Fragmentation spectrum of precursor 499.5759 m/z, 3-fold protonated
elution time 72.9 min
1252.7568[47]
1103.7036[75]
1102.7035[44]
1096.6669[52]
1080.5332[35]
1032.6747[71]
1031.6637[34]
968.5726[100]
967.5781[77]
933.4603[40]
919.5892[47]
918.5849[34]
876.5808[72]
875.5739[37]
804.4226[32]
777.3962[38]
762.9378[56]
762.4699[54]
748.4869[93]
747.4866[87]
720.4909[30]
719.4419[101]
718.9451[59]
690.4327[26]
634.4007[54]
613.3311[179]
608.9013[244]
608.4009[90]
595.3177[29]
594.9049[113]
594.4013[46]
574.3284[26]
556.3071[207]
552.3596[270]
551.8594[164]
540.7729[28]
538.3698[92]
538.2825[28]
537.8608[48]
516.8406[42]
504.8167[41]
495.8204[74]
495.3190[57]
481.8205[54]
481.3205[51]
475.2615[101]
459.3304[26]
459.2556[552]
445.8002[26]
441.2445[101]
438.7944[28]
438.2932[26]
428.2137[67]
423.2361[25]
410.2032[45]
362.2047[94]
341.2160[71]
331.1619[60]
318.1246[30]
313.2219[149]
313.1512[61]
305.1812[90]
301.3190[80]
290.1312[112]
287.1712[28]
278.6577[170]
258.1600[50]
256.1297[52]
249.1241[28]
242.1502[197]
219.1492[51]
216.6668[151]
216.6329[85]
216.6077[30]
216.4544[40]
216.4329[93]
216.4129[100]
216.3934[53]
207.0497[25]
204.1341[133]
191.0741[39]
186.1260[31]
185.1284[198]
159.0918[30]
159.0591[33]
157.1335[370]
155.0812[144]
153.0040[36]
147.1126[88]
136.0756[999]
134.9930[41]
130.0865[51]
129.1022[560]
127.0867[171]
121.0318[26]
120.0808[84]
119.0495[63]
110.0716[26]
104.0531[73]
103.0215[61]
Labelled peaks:
ion	m/z
y1	147.11
y4	475.26
y5	574.33
y7	804.42
y8	933.46
y9	1080.53
y9(2+)	540.77
b2	318.12
y1-H2O	129.10
y1-NH3	130.09
y2-NH3	287.17
a2	290.13
M immonium	104.05
F immonium	120.08
W immonium	159.09
ID: MWVFEETVNGR(cit)K
Match probability: 0.40
Other candidates: MWVFEETVN(deam)GRK, 0.20; none of these, 0.40
Positional isomers that this scan does not fully resolve.
Observed mass: 1495.706 Da

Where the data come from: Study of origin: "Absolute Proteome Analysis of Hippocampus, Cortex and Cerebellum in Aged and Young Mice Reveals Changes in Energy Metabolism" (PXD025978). The sample was prepared from Mus musculus. Sample conditions: strain: C57BL/10J; extract: SDS lysate, MED FASP LysC and trypsin digest. The protein sample was treated with trypsin for digestion. The instrument in this experiment was Q Exactive HF; ions were fragmented by HCD.